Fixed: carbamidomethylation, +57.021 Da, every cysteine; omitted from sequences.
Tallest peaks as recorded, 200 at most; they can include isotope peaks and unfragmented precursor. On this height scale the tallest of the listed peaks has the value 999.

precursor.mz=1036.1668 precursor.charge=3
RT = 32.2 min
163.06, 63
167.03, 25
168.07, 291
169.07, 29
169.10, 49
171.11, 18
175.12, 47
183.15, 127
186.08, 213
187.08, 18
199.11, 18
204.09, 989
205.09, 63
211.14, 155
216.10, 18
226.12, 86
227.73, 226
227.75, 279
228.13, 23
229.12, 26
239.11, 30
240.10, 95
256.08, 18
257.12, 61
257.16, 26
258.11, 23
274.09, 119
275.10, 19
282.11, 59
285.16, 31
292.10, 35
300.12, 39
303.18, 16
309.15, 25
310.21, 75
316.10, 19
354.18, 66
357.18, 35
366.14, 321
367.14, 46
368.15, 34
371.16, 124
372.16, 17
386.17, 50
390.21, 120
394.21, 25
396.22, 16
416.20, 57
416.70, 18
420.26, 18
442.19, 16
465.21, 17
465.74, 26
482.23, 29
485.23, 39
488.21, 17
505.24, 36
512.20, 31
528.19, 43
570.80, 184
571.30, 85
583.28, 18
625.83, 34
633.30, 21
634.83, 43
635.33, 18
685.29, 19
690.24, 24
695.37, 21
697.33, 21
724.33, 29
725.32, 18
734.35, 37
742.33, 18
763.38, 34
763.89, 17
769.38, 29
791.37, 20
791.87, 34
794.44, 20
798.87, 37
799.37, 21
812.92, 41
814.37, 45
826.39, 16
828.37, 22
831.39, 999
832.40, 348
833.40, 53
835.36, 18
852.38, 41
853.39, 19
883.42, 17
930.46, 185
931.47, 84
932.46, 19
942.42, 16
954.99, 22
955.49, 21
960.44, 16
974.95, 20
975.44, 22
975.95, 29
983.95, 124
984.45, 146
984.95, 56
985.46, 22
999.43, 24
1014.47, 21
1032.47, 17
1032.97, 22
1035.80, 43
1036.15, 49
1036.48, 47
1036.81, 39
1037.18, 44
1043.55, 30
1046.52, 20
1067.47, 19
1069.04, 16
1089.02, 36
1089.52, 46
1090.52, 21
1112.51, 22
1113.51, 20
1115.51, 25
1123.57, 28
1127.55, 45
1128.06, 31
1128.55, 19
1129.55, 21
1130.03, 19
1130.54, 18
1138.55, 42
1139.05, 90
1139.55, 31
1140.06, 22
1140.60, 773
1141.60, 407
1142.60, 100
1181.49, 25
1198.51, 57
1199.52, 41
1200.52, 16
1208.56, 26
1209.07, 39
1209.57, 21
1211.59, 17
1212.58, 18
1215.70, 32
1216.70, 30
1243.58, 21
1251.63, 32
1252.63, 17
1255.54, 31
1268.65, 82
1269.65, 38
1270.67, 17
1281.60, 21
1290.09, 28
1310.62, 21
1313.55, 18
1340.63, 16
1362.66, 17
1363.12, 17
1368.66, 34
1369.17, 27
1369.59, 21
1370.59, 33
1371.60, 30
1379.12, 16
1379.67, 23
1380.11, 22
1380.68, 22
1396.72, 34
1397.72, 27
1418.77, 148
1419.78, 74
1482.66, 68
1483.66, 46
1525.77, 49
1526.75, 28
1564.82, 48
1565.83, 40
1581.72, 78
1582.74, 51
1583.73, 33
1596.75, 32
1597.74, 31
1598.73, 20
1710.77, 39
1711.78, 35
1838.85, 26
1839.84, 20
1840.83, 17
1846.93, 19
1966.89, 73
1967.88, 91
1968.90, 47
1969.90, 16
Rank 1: DSPAPQQQTNMGGGIVEQQPIVPTQDSQR (confidence 99%)
Mods: none
Formula: C128H208N40O48S
Share of listed intensity explained: 54%
Measured neutral mass: 3105.479 Da
Stretches of unproven order: D1-P3, P5-Q7, T9-N10
Assignments: y1+ = 175.12, y2+ = 303.18, y3+ = 390.21, y4+ = 505.24, y5+ = 633.30, y6+ = 734.35, y7+ = 831.39, y7++ = 416.20, y8+ = 930.46, y8++ = 465.74, y9+ = 1043.55, y10+ = 1140.60, y10++ = 570.80, y11+ = 1268.65, y11++ = 634.83, y12+ = 1396.72, y13+ = 1525.77, y13++ = 763.38, y14++ = 812.92, y18++ = 954.99, y25++ = 1368.66, b3+ = 300.12, b4+ = 371.16, b7+ = 724.33, b8+ = 852.38, b10+ = 1067.47, b11+ = 1198.51, b12+ = 1255.54, b14+ = 1369.59, b15+ = 1482.66, b16+ = 1581.72, b17+ = 1710.77, b18+ = 1838.85, b19+ = 1966.89, y4-NH3+ = 488.21, y7-NH3+ = 814.37, y10-NH3+ = 1123.57, y11-NH3+ = 1251.63, y11-H2O++ = 625.83, y12-NH3+ = 1379.67, b3-H2O+ = 282.11, b8-NH3+ = 835.36, b11-NH3+ = 1181.49, PA internal = 169.10, GI internal = 171.11, PI-CO internal = 183.15, PT internal = 199.11, PI internal = 211.14, TN internal = 216.10, PQ internal = 226.12, GGI internal = 228.13, VE internal = 229.12, EQ-H2O internal = 240.10, QQ internal = 257.12, EQ internal = 258.11, GGGI internal = 285.16, PIV internal = 310.21, PQQ internal = 354.18, VEQ internal = 357.18, EQQ-H2O internal = 368.15, EQQ internal = 386.17, PAPQ internal = 394.21, PTQD internal = 442.19, PQQQ internal = 482.23, VEQQ internal = 485.23, PQQQT internal = 583.28, PQQQTN internal = 697.33, b4+ isotope = 372.16, y7++ isotope = 416.70, y10++ isotope = 571.30, y11++ isotope = 635.33, b7+ isotope = 725.32, y13++ isotope = 763.89, y7+ isotope = 832.40, y7+ 2nd isotope = 833.40, b8+ isotope = 853.39, y8+ isotope = 931.47, y8+ 2nd isotope = 932.46, y18++ isotope = 955.49, y10+ isotope = 1141.60, y10+ 2nd isotope = 1142.60, b11+ isotope = 1199.52, b11+ 2nd isotope = 1200.52, y11-NH3+ isotope = 1252.63, y11+ isotope = 1269.65, y11+ 2nd isotope = 1270.67, y25++ isotope = 1369.17, b14+ isotope = 1370.59, b14+ 2nd isotope = 1371.60, y12-NH3+ isotope = 1380.68, y12+ isotope = 1397.72, b15+ isotope = 1483.66, b17+ isotope = 1711.78, b18+ isotope = 1839.84, b19+ isotope = 1967.88

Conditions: Proteins were digested with trypsin. Fragmentation | HCD.